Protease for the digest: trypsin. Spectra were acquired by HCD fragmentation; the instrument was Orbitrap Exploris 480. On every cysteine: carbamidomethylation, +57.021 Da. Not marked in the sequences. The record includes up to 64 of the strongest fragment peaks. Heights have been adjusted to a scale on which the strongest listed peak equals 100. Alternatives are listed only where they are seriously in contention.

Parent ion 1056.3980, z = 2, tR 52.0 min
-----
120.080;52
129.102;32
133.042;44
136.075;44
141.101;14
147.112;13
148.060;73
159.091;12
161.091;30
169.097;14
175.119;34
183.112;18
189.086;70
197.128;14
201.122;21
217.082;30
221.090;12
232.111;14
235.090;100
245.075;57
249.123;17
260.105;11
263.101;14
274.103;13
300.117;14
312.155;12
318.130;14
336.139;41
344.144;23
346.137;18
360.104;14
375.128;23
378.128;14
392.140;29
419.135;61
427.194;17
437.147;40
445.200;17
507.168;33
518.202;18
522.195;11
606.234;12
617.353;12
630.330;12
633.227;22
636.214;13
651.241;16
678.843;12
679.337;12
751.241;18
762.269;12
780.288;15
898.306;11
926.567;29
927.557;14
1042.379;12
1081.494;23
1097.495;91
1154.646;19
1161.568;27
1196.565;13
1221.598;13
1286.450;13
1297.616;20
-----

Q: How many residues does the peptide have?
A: The peptide is 17 residues long.

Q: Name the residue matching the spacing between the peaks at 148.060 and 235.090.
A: For a gap of 87.030, the match is serine (S), with residue mass 87.032.

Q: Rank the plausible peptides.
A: {"EFCVDEFDEDFDEVTSE": 0.99}

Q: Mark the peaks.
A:
ion	m/z
y1+	148.060
y2+	235.090
y3+	336.139
b3+	437.147
b5+	651.241
b6+	780.288
b8+	1042.379
b10+	1286.450
y2-H2O+	217.082
y3-H2O+	318.130
b3-H2O+	419.135
b4-H2O+	518.202
b5-H2O+	633.227
b6-H2O+	762.269
a2+	249.123
VDE internal	344.144
DED internal	360.104
DFD internal	378.128
DEF internal	392.140
DEFD internal	507.168
FCVD internal	522.195
Imm-F	120.080
Imm-C(cam)	133.042

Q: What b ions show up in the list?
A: b3, b5, b6, b8 and b10.

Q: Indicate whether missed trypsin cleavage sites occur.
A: There are none.